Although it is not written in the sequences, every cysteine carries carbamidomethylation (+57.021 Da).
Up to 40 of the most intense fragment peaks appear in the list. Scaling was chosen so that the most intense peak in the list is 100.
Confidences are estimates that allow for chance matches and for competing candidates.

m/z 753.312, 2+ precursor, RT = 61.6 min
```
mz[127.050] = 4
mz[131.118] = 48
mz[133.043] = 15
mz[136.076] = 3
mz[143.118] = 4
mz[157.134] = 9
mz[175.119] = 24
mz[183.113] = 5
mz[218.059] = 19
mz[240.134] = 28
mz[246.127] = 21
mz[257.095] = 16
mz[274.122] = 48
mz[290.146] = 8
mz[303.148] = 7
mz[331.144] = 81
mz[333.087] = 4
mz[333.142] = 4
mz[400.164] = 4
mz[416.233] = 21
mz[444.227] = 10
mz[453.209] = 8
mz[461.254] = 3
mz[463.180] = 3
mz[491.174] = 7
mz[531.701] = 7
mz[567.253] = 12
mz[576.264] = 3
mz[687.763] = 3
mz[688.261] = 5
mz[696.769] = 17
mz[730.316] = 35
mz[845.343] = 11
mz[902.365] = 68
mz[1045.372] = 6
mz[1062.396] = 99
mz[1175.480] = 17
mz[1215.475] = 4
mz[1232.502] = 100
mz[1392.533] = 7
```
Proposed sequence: LCGLCGDYNYDR (confidence 0.50); LCGICGDYNYDR (confidence 0.50)
The I/L forms fit the peaks equally well.
Matched peaks (top candidate):
immonium C(cam)	133.04
immonium Y	136.08
y(1)	175.12
internal-CG	218.06
a(2)	246.13
b(2)	274.12
y(2)	290.15
a(3)	303.15
b(3)	331.14
internal-CGD	333.09
a(4)	416.23
b(4)	444.23
y(3)	453.21
internal-CGLC	491.17
y(8)++	531.70
y(4)	567.25
y(11)-H2O++	687.76
y(11)-NH3++	688.26
y(11)++	696.77
y(5)	730.32
y(6)	845.34
y(7)	902.37
y(8)-NH3	1045.37
y(8)	1062.40
y(9)	1175.48
y(10)-NH3	1215.48
y(10)	1232.50
y(11)	1392.53

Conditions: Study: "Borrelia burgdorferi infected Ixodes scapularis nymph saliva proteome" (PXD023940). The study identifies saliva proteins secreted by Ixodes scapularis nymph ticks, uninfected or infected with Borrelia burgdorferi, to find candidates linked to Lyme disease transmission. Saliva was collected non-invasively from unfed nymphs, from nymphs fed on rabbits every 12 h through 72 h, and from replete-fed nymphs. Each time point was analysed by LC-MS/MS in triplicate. Experimental condition: organism: Ixodes scapularis; material: saliva. Enzyme used for proteolysis: trypsin. Mass spectrometer used: Q Exactive.